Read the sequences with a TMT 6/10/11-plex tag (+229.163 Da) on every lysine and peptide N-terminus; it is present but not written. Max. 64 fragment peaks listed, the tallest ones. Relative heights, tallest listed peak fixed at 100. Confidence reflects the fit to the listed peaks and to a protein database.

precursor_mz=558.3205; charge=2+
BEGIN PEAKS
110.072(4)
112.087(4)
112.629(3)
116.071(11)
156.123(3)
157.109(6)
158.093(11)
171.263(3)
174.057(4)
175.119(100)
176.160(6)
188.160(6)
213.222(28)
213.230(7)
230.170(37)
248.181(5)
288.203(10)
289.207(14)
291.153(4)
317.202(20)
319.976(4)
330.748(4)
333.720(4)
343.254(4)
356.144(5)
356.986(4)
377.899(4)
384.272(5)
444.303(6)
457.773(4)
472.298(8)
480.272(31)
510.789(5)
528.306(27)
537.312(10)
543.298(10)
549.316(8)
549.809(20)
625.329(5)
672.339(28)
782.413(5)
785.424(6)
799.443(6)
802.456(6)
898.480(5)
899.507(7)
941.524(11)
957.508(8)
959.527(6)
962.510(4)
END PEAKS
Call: SPEEIRR (low); alternatively SPEELRR (low)
The sequence fits with Ile and with Leu.
Measured neutral mass: 1114.626 Da
Peak identities, assuming the first:
112.087,imm R-NH3
157.109,y1-H2O
158.093,y1-NH3
175.119,y1
230.170,whole tag
289.207,a1
317.202,b1
356.144,int PEE
444.303,y3
543.298,b3
549.316,parent-H2O++
549.809,parent-NH3++
625.329,int PEEIR
672.339,b4
782.413,y6-NH3
785.424,b5
799.443,y6
941.524,b6

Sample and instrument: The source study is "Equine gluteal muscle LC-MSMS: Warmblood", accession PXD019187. Sample organism: Equus caballus. Experimental condition: strain: Warmblood; material: gluteus medius muscle; mixed groups: myofibrillar myopathy and control horses in one TMT10 set; extract: RIPA buffer protein extract, tryptic peptides. Digestion enzyme: trypsin. Spectra were acquired on Q Exactive HF.